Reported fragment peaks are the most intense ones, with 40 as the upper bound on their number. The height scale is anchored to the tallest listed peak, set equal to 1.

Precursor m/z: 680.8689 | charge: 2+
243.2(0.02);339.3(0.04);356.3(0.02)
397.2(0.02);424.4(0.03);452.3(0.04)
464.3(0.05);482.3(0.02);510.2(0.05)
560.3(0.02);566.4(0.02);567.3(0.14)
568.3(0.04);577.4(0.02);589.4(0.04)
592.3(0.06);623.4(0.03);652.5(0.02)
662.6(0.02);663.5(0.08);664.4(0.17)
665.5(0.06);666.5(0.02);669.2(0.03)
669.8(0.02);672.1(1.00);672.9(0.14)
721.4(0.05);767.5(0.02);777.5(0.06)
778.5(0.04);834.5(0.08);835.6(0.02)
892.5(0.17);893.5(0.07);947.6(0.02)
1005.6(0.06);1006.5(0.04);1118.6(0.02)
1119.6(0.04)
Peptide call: QNLIDISIWMK 99%
Molecular formula: C62H101N15O17S | Calculated mass: 1359.7221 Da | Share of listed intensity explained: 73% | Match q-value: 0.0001 | From protein: Uncharacterized protein (A0A8W8IAR9) | Position in protein: 110-120 | Taxon: Magallana gigas
Fragment annotation: 672.1 is prec-H2O++, 664.4 is y5+, 892.5 is y7+, 567.3 is b5-NH3+, 893.5 is y7+ M+1, 1005.6 is y8+, 665.5 is y5+ M+1, 777.5 is y6+, 464.3 is y3+, 452.3 is b4-NH3+, 1006.5 is y8+ M+1, 339.3 is b3-NH3+, 568.3 is b5-NH3+ M+1, 778.5 is y6+ M+1, 1118.6 is y9+, 577.4 is y4+, 560.3 is y4-NH3+, 566.4 is b5-H2O+, 356.3 is b3+, 767.5 is b7-NH3+, 243.2 is b2+

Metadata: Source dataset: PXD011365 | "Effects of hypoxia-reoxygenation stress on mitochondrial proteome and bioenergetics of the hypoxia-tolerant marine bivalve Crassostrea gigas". Material from Magallana gigas was analysed. The sample: material: gill mitochondria; extract: phosphoprotein-enriched mitochondrial proteins. Enzymatic digestion was performed using trypsin. The fragment scans are low resolution (about ±0.5 m/z).